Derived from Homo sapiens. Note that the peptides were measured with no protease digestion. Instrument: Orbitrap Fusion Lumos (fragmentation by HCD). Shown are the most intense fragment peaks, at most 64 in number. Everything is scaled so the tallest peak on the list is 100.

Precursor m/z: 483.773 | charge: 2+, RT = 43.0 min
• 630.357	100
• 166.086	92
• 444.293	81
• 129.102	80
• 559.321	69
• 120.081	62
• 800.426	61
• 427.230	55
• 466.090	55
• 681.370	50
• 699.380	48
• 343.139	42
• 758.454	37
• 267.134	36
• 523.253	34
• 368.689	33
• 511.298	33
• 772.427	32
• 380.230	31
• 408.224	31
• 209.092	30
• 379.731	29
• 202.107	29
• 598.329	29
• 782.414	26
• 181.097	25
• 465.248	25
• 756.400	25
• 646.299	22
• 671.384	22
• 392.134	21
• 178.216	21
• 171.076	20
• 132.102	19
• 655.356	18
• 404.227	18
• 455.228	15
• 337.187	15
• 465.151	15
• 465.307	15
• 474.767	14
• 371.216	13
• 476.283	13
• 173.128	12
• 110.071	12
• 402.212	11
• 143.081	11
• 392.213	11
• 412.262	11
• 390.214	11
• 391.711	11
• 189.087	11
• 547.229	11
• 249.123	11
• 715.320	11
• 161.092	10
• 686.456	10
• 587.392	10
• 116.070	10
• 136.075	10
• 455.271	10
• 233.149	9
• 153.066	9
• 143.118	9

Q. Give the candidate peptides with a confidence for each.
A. [Gln->pyro-Glu]-QPKADGRVL [very strong, 99%]

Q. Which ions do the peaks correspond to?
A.
132.102 → y(1)
181.097 → a(2)
209.092 → b(2)
337.187 → b(3)
368.689 → b(7) 2+
371.216 → y(7)-NH3 2+
379.731 → y(7) 2+
380.230 → a(4)
390.214 → b(4)-H2O
408.224 → b(4)
444.293 → y(4)
474.767 → precursor-H2O 2+
523.253 → b(5)
559.321 → y(5)
630.357 → y(6)
758.454 → y(7)

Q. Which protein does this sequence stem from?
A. Integrin alpha-9 (ITGA9, Q13797), residues 132 to 140.

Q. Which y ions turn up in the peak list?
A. y1, y4, y5, y6 and y7.